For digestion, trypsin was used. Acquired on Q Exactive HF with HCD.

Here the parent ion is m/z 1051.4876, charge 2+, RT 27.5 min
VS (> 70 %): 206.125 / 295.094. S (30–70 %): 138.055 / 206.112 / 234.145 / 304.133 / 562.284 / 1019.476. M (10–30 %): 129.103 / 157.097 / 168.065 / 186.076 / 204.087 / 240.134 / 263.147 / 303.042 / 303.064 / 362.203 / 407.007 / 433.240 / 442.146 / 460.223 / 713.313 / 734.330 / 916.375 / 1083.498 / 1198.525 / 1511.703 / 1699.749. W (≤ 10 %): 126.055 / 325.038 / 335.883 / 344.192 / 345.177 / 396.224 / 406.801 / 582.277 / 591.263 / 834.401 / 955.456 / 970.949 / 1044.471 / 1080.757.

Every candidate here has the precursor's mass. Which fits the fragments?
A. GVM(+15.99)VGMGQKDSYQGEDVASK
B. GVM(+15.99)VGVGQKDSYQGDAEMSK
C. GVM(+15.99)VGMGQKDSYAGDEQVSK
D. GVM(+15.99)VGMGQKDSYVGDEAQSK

D. Matching b and y ions: 10 for A, 5 for B, 10 for C and 14 for D.

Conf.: 99%
Fragment annotation: 129.10 [a2]; 157.10 [b2]; 234.15 [y2]; 240.13 [b3-CH4SO]; 304.13 [b3]; 344.19 [y3-H2O]; 345.18 [y3-NH3]; 362.20 [y3]; 396.22 [b5-CH4SO]; 433.24 [y4]; 460.22 [b5]; 562.28 [y5]; 591.26 [b6]; 734.33 [y7]; 1019.48 [b10]; 1083.50 [y10]; 1198.53 [y11]; 1511.70 [y14]; 1699.75 [y16]